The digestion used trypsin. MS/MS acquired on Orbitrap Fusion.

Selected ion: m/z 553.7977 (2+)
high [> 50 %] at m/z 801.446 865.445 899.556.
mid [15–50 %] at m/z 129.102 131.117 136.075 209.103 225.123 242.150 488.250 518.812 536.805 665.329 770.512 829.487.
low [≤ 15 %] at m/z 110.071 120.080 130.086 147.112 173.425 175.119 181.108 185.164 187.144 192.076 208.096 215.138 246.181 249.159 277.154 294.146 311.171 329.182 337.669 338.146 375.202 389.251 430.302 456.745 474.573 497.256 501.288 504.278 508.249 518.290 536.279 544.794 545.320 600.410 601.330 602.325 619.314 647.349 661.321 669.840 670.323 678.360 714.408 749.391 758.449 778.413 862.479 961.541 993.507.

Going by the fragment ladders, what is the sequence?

Precursor m/z 553.7977 at 2+ works out to 1105.581 Da neutral mass.

y ladder, read from the C-terminal end, beginning with water plus a proton (19.018):
y1 175.119: +156.101 = R
y3 389.251: +214.132 = possibly L/I + T (order not shown)
y4 518.290: +129.039 = E
y5 665.329: +147.039 = M(+15.99)
y6 778.413: +113.084 = L/I
y7 865.445: +87.032 = S
y8 993.507: +128.062 = Q
From the end of the y ladder to the whole peptide (MH+): 113.08 = L/I

Stepping through the b ions from the N-terminus, beginning from a proton (1.007):
b2 242.150: +241.143 = possibly L/I + Q (order not shown)
b3 329.182: +87.032 = S

Sequence with mass gaps: LQSLM[Oxidation]E<214.132>R. Mass does not tell L from I, so L stands for either.

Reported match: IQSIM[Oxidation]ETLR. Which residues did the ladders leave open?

The gap of 214.132 is TL, calculated 214.132.
Calculated mass 1105.580 Da; observed 1105.581 Da.

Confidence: near certain
Peak assignments: 175.119 y1 | 389.251 y3 | 518.290 y4 | 665.329 y5 | 778.413 y6 | 865.445 y7 | 993.507 y8 | 497.256 y8^2 | 242.150 b2 | 329.182 b3 | 601.330 y5-64 | 801.446 y7-64 | 488.250 y8-18^2 | 225.123 b2-17 | 311.171 b3-18 | 544.794 prec-18^2
Probably mixed in: AHEGLAVALVK/2 at m/z 554.33, with 147.112 y1 | 209.103 b2 | 246.181 y2 | 338.146 b3 | 430.302 y4 | 508.249 b5 | 600.410 y6 | 678.360 b7 | 749.391 b8 | 770.512 y8 | 862.479 b9 | 899.556 y9 | 961.541 b10